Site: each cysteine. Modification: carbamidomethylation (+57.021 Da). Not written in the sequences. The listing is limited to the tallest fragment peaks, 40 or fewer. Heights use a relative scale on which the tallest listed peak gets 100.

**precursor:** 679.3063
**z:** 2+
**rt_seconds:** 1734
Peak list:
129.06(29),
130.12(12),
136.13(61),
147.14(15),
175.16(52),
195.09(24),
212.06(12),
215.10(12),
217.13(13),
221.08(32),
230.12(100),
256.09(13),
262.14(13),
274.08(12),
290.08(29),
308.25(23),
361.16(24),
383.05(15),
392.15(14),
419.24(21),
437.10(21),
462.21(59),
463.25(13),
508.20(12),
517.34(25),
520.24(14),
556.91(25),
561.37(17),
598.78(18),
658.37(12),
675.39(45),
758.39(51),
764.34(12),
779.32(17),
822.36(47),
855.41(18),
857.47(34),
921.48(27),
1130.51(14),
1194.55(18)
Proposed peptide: YGSEVM[Oxidation]NVTADR
Confidence in the match: 0.99
Precursor mass error: +0.0 ppm; Share of listed intensity explained: 46%; Precursor neutral mass: 1356.598 Da
Interpreted peaks:
175.16	y1
221.08	b2
290.08	b3-H2O or y2
308.25	b3
361.16	y3
419.24	b4-H2O
437.10	b4
462.21	y4
463.25	y4 isotope
508.20	a5
561.37	y5
658.37	y6-NH3
675.39	y6
779.32	b7-H2O
822.36	y7
921.48	y8
1194.55	y11

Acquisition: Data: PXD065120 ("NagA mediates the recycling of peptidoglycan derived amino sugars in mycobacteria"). The sample comes from Mycolicibacterium smegmatis. Sample conditions: material: whole cells; medium: Middlebrook 7H9; time: mid-exponential phase (OD600 0.8); genotype: nagA deletion mutant. Digestion was done with trypsin. The instrument used was Orbitrap Fusion. Fragment m/z values are accurate only to about 0.5.